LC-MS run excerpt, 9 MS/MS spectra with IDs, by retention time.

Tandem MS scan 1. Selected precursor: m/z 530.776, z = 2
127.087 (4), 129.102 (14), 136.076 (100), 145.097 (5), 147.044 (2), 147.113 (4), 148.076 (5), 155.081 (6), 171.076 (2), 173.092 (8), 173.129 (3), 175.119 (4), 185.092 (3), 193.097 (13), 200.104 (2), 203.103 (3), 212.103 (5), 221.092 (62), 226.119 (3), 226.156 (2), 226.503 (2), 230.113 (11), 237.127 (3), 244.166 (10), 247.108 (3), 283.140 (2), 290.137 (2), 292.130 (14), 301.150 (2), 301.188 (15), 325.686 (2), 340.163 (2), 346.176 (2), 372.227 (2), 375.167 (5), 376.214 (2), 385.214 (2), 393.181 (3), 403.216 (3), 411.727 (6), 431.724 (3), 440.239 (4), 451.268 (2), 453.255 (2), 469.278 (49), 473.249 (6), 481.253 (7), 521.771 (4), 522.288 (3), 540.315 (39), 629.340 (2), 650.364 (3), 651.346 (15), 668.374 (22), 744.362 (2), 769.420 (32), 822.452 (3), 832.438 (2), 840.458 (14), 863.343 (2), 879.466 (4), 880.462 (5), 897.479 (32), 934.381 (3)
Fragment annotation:
136.076 immonium Y
221.092 b2+
469.278 y5+
540.315 y6+
769.420 y8+
897.479 y10+
668.374 y7+
651.346 y7-NH3+
301.188 y3+
292.130 b3+
840.458 y9+
129.102 y1-H2O+
193.097 a2+
230.113 internal-TQ
244.166 y2+
173.092 internal-AT
411.727 y9-H2O++
155.081 internal-GP
375.167 b4-H2O+
145.097 internal-AT-CO
212.103 internal-TQ-H2O
880.462 y10-NH3+
127.087 internal-GP-CO
147.113 y1+
440.239 y10-H2O++
879.466 y10-H2O+
521.771 p-H2O++
226.119 internal-PAG
393.181 b4+
822.452 y9-H2O+
301.150 internal-ATQ
385.214 y8++
200.104 internal-QA
372.227 y4+
226.156 y2-H2O+
283.140 internal-ATQ-H2O
Best match: YGATQAPAGPK, 99%
Explained intensity: 86%
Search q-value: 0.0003
Stretches of unproven order: none

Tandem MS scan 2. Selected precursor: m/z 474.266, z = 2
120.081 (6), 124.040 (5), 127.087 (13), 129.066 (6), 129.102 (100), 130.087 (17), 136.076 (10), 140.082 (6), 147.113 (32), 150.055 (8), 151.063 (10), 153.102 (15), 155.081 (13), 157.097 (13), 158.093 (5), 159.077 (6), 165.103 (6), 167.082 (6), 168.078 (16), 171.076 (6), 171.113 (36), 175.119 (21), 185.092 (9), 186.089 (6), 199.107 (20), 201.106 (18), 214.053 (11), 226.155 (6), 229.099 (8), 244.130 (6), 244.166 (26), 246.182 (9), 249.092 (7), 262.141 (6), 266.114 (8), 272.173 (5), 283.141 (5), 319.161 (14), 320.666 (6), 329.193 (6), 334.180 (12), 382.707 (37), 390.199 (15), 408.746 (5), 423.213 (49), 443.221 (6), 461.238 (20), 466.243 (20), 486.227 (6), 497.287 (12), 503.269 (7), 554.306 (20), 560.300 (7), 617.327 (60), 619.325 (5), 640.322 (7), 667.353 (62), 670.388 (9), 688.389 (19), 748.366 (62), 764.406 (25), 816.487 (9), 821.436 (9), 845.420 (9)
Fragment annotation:
129.102 y1-H2O+
147.113 y1+
688.389 y6+
130.087 y1-NH3+
246.182 y2+
816.487 y7+
408.746 y7++
Best match: MKEIAEVK, 90%
Explained intensity: 19%
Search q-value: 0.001
Stretches of unproven order: E3-E6
Likely also present: TPMGVAAGDK, 2+, precursor 473.74. Ions: b2+ 199.107, y2+ 262.141, y3+ 319.161, y4+ 390.199, y5+ 461.238, y7+ 617.327, y8+ 748.366, y9+ 845.420

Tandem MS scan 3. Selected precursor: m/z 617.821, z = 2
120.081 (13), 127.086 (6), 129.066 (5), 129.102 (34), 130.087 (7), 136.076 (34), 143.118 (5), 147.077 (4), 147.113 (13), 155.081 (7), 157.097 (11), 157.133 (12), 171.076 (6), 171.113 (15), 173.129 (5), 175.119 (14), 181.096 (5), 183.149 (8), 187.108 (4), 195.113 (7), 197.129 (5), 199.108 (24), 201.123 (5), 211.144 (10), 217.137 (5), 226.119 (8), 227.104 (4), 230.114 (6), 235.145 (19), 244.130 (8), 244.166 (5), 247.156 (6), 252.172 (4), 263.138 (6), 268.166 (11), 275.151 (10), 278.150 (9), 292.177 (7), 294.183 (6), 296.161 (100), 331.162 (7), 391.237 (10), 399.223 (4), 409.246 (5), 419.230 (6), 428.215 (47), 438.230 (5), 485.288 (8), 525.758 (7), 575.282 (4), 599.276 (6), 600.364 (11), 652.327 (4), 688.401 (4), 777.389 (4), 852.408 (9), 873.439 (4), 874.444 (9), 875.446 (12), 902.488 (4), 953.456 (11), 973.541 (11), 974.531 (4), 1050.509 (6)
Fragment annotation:
129.102 y1-H2O+
136.076 immonium Y
147.113 y1+
157.133 a2+
953.456 y9+
852.408 y8+
525.758 y10++
130.087 y1-NH3+
1050.509 y10+
201.123 y2-NH3+
652.327 y6+
Best match: AIPTAEAEAYAK, 90%
Explained intensity: 21%
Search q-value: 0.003
From protein: GTP-binding protein of the rab/ypt (YPT52, A0ABP0DQ83)
Stretches of unproven order: A1-I2, A5-E6, A7-A11

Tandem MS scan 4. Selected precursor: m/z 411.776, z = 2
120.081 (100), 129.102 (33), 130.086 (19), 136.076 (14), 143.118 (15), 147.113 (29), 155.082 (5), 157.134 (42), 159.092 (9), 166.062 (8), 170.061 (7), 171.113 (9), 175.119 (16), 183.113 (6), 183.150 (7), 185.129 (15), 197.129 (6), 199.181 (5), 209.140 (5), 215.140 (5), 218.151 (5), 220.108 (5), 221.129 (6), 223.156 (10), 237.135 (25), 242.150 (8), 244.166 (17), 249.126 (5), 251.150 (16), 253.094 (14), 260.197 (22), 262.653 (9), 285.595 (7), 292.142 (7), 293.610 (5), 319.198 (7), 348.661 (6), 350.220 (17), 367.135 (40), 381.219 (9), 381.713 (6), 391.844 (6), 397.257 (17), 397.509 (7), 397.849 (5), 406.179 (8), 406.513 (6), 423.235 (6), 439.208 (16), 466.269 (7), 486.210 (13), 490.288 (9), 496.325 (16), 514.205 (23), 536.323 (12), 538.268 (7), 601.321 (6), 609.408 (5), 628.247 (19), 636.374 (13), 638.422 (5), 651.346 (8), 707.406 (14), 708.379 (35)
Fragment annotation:
157.134 a2+
129.102 y1-H2O+
147.113 y1+
130.086 y1-NH3+
244.166 y2+
185.129 b2+
638.422 y6+
Best match: AIILPAPK, 85%
Explained intensity: 19%
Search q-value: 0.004
From protein: Zn(2)-C6 fungal-type domain-containing protein (SEPCBS119000_004831, A0ABP0DY47)
Stretches of unproven order: A1-I2, I3-A6

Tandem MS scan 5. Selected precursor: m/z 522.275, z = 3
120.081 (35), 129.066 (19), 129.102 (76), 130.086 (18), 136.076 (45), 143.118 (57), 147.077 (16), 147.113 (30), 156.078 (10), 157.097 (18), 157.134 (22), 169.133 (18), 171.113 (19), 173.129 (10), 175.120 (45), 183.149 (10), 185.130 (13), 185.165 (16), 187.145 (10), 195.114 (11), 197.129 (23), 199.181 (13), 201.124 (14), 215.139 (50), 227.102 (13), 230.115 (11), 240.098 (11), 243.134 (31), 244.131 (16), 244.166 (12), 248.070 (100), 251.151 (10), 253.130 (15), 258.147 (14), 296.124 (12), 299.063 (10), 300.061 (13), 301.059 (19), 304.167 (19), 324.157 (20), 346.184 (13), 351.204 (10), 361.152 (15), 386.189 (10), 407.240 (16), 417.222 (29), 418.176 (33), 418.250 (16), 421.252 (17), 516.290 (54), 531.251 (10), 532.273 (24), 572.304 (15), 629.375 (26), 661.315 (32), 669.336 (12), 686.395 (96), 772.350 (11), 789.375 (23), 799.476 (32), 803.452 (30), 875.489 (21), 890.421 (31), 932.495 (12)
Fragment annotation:
175.120 y1+
532.273 y4+
157.134 a2+
304.167 y2+
185.130 b2+
669.336 y5+
Best match: IAQQVQDLHLDER, 90%
Explained intensity: 9%
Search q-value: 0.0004
From protein: UDENN domain-containing protein (SEUCBS140593_002632, A0ABP0B8D0)
Stretches of unproven order: I1-A2, Q3-L8, L10-D11

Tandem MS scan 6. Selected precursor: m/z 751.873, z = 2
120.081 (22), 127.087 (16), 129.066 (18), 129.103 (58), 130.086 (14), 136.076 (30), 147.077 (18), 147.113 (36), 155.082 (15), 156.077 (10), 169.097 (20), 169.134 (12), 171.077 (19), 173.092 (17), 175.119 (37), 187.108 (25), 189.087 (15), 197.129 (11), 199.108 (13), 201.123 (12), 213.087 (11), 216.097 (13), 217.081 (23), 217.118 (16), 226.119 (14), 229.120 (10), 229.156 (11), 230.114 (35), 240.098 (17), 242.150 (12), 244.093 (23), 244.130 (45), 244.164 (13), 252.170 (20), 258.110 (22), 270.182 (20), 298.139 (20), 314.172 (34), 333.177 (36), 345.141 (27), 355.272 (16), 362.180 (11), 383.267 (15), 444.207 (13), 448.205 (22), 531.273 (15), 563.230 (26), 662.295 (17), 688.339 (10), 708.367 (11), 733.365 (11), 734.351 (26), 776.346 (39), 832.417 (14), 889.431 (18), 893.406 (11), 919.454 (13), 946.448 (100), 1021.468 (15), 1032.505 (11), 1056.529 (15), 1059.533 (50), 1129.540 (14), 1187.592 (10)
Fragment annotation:
946.448 y9+
129.103 y1-H2O+
1059.533 y10+
776.346 y7+
147.113 y1+
333.177 y3+
345.141 internal-SEQ
563.230 y5+
187.108 b2+
448.205 y4+
169.097 b2-H2O+
298.139 b3-H2O+
889.431 y8+
662.295 y6+
130.086 y1-NH3+
444.207 b4+
1187.592 y11+
Best match: VSEQLGLNVDDGEK, 99%
Explained intensity: 40%
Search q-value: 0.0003
Stretches of unproven order: V1-S2, G12-E13

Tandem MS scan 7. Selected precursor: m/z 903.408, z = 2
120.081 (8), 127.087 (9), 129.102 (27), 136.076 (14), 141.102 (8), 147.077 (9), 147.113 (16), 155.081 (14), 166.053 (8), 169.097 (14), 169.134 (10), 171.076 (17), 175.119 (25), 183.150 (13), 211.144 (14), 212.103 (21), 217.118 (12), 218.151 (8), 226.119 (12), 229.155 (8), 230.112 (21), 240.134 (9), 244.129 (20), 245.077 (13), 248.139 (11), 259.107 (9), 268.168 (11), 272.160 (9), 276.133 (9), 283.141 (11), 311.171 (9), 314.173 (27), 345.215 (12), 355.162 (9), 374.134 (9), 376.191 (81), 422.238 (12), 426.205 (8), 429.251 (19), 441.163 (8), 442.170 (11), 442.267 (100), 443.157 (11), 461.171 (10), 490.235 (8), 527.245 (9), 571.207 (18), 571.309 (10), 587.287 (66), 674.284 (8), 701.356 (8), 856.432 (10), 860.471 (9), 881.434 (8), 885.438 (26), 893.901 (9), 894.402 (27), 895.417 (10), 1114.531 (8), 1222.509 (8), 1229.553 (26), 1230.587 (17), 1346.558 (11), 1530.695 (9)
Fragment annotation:
442.267 y4+
894.402 p-H2O++
129.102 y1-H2O+
1229.553 y11+
147.113 y1+
345.215 y3+
1346.558 b12-H2O+
248.139 a2+
461.171 b4-NH3+
571.309 y5+
856.432 y8+
276.133 b2+
1530.695 y14+
259.107 b2-NH3+
374.134 b3-NH3+
120.081 immonium F
1114.531 y10+
674.284 b6-H2O+
Best match: QFDSVDEEADVEPPTK, 99%
Explained intensity: 31%
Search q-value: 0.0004
From protein: Zuotin (zuo1, A0ABP0B8J0)
Stretches of unproven order: Q1-F2, D3-V5, A9-V11, P14-T15

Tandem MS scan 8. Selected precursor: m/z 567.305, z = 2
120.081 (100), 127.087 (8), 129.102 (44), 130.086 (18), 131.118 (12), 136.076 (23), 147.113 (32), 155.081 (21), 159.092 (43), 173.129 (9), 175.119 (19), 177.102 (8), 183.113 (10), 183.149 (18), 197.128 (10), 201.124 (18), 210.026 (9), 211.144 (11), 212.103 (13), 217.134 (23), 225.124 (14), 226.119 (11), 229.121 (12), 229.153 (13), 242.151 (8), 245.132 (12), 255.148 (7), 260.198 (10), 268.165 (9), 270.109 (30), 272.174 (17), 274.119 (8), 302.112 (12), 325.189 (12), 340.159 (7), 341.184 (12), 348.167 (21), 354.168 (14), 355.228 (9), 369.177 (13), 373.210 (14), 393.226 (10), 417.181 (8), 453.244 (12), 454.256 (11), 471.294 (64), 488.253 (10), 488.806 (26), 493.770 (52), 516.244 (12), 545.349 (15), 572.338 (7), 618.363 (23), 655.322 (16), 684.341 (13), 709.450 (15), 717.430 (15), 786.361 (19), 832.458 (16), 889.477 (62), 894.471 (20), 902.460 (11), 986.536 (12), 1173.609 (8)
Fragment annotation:
120.081 immonium F
471.294 y4+
889.477 y8+
493.770 y9++
129.102 y1-H2O+
147.113 y1+
270.109 internal-PGD
618.363 y5+
217.134 a2+
130.086 y1-NH3+
832.458 y7+
717.430 y6+
369.177 internal-PGDV
986.536 y9+
245.132 b2+
516.244 b5+
325.189 internal-PNL
260.198 y2+
488.253 a5+
417.181 b4+
Best match: FPGDVFPNLK, 99%
Explained intensity: 48%
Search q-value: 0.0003
From protein: Lumenal Hsp70 protein (LHS1, A0ABP0E792)
Stretches of unproven order: P7-N8

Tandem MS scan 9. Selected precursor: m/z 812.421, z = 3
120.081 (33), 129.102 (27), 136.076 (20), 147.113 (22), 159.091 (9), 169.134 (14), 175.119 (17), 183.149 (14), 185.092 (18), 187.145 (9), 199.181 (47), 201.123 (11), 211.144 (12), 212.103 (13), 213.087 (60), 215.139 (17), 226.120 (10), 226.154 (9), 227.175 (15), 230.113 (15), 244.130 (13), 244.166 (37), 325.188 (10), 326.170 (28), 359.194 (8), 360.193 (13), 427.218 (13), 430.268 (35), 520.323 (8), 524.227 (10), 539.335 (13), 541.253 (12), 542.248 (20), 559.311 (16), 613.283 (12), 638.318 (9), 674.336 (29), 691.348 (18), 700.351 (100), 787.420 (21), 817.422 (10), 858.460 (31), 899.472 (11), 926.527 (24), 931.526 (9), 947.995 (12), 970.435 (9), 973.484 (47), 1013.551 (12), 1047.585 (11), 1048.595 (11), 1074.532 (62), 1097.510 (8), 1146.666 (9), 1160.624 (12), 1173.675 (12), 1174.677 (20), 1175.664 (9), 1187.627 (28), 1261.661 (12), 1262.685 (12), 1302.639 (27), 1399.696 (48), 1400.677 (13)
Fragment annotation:
120.081 immonium F
926.527 y8+
175.119 y1+
183.149 a2+
1013.551 y9+
1261.661 y11+
211.144 b2+
1160.624 y10+
947.995 y17++
541.253 b5+
899.472 y16++
524.227 b5-NH3+
638.318 b6+
Best match: LPSQDPPPDQVTFSPSLHAVFR, 90%
Explained intensity: 15%
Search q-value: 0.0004
From protein: Heat shock protein hsp98 (HSP98, A0ABP0E4S7)
Stretches of unproven order: L1-P2, S3-D5, P7-V11, P15-F21

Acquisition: The sample is from Sporothrix sp. Extracellular vesicles were isolated from two sporotrichosis agents, Sporothrix brasiliensis and Sporothrix schenckii, grown on solid medium, and their protein cargo was characterised by label-free proteomics to find shared and species-specific components. Three biological replicates per species were run, mostly in technical duplicate. Peptides were produced with trypsin as the protease. MS2 spectra: HCD, acquired on Orbitrap Exploris 480.